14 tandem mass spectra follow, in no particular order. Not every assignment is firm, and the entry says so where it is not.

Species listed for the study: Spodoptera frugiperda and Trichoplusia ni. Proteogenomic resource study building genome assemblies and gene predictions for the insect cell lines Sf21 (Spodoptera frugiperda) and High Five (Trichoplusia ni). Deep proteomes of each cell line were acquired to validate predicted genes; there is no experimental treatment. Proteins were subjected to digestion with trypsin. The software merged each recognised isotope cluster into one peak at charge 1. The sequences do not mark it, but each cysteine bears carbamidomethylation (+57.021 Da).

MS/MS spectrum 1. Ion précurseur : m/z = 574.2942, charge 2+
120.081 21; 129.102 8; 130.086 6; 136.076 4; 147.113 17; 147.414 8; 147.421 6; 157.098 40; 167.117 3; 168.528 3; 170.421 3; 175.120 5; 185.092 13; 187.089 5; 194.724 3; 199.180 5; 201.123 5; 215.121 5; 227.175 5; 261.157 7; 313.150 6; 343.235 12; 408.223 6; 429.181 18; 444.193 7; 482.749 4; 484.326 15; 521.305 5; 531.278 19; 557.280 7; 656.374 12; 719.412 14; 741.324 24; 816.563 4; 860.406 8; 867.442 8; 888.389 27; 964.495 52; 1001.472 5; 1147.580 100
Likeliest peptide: unassigned

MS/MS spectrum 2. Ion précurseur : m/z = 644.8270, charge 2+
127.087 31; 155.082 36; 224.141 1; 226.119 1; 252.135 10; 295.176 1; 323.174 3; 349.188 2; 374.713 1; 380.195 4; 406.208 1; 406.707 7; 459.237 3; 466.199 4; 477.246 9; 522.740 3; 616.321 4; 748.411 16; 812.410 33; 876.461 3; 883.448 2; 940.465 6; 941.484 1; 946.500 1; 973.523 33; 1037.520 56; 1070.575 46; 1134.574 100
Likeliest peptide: no confident match

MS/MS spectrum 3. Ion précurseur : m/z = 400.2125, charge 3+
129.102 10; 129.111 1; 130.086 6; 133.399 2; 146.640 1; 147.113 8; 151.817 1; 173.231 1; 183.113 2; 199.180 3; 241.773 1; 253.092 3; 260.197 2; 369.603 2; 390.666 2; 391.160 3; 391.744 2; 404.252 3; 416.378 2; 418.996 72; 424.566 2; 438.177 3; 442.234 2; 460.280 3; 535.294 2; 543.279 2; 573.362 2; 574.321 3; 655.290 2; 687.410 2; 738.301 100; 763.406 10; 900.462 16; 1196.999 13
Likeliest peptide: IGQHDLMTGVK [highly likely]
Modifications: none
Precursor error: -1.6 ppm
Bonds covered: 6 of 10
Source protein: Uncharacterized protein LOC113508388 (LOC113508388, A0A7E5X455)
Protein positions: 133-143
Order taken from the database: G2-Q3, D5-L6, T8-V10
Peak identities: 147.113 (y1), 404.252 (y4), 535.294 (y5), 763.406 (y7), 900.462 (y8), 543.279 (y10^2), 129.102 (y1-18), 130.086 (y1-17)

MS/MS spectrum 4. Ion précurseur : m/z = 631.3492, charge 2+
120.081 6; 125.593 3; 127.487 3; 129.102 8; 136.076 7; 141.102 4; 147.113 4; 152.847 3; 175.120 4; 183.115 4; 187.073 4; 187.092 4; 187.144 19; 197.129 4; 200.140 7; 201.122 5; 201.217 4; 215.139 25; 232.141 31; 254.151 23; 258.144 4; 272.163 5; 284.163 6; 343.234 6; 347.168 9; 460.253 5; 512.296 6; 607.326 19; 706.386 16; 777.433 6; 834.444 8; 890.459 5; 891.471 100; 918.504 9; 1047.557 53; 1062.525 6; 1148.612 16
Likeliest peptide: none found

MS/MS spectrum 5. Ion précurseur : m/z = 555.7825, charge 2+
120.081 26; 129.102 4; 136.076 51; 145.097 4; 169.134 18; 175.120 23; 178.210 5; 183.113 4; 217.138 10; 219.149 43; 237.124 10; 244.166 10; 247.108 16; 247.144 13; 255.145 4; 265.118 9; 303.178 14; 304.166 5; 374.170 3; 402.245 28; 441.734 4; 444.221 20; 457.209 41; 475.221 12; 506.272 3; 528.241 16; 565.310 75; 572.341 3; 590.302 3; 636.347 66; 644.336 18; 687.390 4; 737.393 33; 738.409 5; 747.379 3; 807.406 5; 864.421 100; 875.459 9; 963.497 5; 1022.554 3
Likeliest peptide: (pyro)-QVYTAYVQR [highly likely]
Modifications: cyclisation to pyroglutamate on the N-terminus
Precursor error: -0.1 ppm
Bonds covered: 6 of 8
Order taken from the database: Q1-Y3
Peak identities: 175.120 (y1), 303.178 (y2), 402.245 (y3), 565.310 (y4), 636.347 (y5), 737.393 (y6), 374.170 (b3), 475.221 (b4), 441.734 (y7-18^2), 457.209 (b4-18), 528.241 (b5-18), 183.113 (a2), 237.124 (internal-YT-28), 247.108 (internal-YT-18), 265.118 (internal-YT), 136.076 (Y immonium)

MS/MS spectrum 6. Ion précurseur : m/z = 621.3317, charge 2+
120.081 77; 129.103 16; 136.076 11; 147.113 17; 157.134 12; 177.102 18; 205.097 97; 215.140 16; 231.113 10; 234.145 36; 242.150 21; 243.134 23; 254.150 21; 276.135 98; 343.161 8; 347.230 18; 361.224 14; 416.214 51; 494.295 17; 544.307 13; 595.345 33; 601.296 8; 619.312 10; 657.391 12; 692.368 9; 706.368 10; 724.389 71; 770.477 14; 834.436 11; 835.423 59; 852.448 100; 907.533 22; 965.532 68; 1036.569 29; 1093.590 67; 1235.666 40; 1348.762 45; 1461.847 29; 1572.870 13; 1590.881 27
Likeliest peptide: none found

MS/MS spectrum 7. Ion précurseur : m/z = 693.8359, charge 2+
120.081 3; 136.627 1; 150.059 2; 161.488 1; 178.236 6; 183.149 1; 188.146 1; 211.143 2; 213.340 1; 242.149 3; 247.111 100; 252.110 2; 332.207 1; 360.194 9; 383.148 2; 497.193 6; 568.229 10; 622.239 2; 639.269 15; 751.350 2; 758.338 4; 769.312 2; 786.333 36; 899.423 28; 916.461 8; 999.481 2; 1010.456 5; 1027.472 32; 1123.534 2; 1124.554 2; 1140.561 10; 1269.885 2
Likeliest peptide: VM(ox)LENCPRSHK [less likely]
Peak identities: 1027.472 (y8), 1140.561 (y9), 247.111 (b2), 360.194 (b3), 1010.456 (y8-17), 1123.534 (y9-17)

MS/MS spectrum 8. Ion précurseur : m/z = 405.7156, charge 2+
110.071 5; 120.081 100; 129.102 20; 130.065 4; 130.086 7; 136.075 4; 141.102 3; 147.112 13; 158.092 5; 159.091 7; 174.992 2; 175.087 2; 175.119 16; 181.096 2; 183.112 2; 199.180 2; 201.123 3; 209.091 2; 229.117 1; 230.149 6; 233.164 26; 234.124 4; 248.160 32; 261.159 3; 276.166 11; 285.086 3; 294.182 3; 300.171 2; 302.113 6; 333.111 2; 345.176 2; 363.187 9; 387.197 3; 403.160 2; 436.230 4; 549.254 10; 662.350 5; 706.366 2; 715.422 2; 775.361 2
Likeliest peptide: not identified

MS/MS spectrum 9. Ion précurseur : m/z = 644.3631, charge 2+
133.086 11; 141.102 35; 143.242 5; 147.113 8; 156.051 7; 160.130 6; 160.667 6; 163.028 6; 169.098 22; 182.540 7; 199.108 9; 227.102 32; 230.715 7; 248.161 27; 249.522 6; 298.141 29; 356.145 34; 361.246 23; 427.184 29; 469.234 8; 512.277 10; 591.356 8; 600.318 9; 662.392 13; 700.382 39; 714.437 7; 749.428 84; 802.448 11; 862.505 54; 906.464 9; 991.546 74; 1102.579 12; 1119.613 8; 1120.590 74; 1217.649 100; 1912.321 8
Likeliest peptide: unidentified

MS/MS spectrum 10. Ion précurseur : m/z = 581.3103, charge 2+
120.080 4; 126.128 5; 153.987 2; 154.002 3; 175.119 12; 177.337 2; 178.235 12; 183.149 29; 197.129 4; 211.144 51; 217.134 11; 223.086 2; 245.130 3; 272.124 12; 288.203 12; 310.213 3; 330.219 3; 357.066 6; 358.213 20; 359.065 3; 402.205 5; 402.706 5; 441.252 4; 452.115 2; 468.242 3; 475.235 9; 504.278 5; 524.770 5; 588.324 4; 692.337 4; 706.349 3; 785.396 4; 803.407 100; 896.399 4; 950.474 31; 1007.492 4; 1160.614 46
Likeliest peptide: no peptide assigned

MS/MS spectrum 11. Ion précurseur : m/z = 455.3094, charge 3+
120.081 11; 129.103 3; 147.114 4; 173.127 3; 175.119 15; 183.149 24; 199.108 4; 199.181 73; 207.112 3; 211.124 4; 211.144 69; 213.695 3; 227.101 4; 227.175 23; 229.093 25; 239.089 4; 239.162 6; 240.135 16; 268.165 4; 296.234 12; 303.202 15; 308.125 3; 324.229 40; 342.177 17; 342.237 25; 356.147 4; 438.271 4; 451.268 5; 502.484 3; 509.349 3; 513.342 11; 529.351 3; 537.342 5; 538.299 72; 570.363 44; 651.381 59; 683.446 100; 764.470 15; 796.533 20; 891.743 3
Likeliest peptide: unknown

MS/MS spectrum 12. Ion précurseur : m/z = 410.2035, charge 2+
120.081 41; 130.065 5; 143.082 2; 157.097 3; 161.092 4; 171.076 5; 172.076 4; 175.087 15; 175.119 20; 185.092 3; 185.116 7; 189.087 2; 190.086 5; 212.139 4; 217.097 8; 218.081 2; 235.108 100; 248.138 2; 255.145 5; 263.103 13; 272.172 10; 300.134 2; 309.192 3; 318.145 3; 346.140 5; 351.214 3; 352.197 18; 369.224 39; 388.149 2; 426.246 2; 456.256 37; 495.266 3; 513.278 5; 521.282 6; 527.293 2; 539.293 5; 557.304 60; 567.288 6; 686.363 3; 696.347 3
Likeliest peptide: DFTSPPR [highly likely]
Modifications: none
Precursor error: +0.2 ppm
Bonds covered: 5 of 6
Order taken from the database: D1-F2
Peak identities: 175.119 (y1), 272.172 (y2), 369.224 (y3), 456.256 (y4), 557.304 (y5), 263.103 (b2), 255.145 (y2-17), 351.214 (y3-18), 352.197 (y3-17), 539.293 (y5-18), 686.363 (y6-18), 346.140 (b3-18), 235.108 (a2), 157.097 (internal-SP-28), 161.092 (internal-TS-28), 171.076 (internal-TS-18), 185.092 (internal-SP), 189.087 (internal-TS), 120.081 (F immonium)

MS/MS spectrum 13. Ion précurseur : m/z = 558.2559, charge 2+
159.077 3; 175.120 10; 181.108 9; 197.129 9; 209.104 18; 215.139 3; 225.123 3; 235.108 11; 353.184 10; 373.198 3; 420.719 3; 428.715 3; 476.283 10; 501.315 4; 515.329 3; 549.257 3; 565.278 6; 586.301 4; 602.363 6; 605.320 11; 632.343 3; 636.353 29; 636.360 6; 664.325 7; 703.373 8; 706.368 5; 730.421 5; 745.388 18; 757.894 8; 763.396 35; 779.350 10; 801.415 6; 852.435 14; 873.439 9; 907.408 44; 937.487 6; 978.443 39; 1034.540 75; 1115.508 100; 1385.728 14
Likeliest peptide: HAQDMFNPR [highly likely]
Modifications: none
Precursor error: -0.5 ppm
Bonds covered: 5 of 8
Source protein: AT-rich interactive domain-containing protein 2 isoform X1 (LOC113499900, A0A7E5W7T4)
Protein positions: 1501-1509
Order taken from the database: M5-P8
Peak identities: 175.120 (y1), 664.325 (y5), 779.350 (y6), 907.408 (y7), 978.443 (y8), 209.104 (b2), 181.108 (a2), 549.257 (precursor-18^2), 1115.508 (precursor)

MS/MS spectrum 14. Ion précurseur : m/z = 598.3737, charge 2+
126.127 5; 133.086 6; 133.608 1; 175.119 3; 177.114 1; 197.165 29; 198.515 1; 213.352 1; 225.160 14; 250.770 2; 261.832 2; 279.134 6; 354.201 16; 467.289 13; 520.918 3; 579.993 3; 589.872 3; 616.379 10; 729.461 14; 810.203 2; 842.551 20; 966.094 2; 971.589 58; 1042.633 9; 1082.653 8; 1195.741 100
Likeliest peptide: not identified